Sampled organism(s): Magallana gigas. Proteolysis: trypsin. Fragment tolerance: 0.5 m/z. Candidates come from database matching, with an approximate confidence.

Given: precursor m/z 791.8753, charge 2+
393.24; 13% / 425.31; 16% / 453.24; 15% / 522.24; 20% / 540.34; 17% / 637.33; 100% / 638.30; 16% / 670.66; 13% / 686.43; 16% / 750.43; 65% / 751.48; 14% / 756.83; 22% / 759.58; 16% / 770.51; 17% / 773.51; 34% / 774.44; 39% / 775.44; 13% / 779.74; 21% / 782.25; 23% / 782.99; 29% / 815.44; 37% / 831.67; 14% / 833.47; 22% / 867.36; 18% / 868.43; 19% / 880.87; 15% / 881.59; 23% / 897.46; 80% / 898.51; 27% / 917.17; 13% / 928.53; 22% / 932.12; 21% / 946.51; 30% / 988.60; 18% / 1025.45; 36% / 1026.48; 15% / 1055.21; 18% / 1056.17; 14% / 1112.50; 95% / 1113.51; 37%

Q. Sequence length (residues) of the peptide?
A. 13 residues in total.

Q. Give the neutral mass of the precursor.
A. In daltons, 1581.736, from (m/z − 1.00728) × 2.

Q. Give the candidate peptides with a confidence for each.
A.
* EIDISQFIDEAM[+15.9949]R, firm

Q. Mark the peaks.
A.
y3 393.24
b4-18 453.24
y4 522.24
b5-18 540.34
y5 637.33
y5 13C 638.30
b6 686.43
y6 750.43
y6 13C 751.48
precursor-18(2+) 782.99
b7-18 815.44
b7 833.47
y7 897.46
y7 13C 898.51
b8-18 928.53
b8 946.51
y8 1025.45
y8 13C 1026.48
y9 1112.50
y9 13C 1113.51

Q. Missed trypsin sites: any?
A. None.

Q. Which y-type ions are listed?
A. y3, y4, y5, y6, y7, y8 and y9.